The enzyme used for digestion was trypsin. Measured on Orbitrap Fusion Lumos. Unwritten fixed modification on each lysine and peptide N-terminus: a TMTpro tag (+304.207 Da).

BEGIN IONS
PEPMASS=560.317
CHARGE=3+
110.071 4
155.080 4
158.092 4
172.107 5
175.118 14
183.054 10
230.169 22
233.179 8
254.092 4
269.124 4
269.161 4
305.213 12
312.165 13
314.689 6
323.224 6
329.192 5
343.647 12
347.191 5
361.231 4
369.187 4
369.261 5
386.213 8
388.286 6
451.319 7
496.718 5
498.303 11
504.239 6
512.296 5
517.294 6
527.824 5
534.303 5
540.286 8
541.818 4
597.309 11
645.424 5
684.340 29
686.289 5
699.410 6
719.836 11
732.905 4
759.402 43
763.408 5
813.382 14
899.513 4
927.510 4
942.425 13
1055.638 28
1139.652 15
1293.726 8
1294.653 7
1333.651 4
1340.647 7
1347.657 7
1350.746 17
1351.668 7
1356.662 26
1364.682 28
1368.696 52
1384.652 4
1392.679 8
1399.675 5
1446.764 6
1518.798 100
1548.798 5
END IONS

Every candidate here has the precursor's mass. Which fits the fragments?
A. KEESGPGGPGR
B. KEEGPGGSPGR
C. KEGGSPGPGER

A - KEESGPGGPGR. Matches (b and y ions) = 14 for A, 8 for B and 4 for C.

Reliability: 0.99
Identified fragments: y1-NH3 (158.092), y1 (175.118), internal-GPGG (269.124), cleaved tag (305.213), y3-NH3 (312.165), y3 (329.192), y4-NH3 (369.187), b1++ (369.261), y4 (386.213), b3++ (498.303), y6 (540.286), b4++ (541.818), y7 (597.309), y8 (684.340), y9 (813.382), y10 (942.425), b5 (1139.652), b7 (1293.726), b8 (1350.746)